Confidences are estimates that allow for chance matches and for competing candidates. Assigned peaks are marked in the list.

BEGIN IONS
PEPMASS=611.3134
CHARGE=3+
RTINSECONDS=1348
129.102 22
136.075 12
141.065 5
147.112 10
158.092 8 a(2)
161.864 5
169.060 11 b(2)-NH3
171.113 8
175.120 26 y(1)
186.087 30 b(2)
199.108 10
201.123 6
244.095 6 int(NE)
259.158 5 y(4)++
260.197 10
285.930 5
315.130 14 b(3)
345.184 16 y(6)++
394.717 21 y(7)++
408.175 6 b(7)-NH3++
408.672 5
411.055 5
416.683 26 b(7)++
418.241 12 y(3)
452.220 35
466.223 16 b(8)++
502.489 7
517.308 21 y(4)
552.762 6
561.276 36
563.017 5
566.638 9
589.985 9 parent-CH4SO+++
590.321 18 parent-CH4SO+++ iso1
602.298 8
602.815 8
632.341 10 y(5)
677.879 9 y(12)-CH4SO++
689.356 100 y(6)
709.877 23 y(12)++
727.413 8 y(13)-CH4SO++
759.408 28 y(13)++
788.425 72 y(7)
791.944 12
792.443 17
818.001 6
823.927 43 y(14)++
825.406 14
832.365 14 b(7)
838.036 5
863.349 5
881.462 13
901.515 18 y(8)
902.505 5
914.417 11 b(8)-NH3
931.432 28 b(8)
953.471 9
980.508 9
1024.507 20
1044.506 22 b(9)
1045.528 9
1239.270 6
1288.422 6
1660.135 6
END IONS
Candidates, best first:
  ANEVDRM[Oxidation]VLVGDVKDR [0.99]
Mods: oxidation on M7
Monoisotopic mass: 1830.9258 Da
Precursor mass error: -4.0 ppm
Intensity explained: 64%
Bond coverage: 11 of 15
Observed mass: 1830.918 Da
Order taken from the database: A1-N2, D5-M7, K14-D15

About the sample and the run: The sample is from Homo sapiens. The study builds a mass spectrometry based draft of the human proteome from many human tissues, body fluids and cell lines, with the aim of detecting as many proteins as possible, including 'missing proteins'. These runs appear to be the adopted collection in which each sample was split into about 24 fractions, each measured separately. The protein sample was treated with trypsin for digestion. Precursor fragmentation: HCD.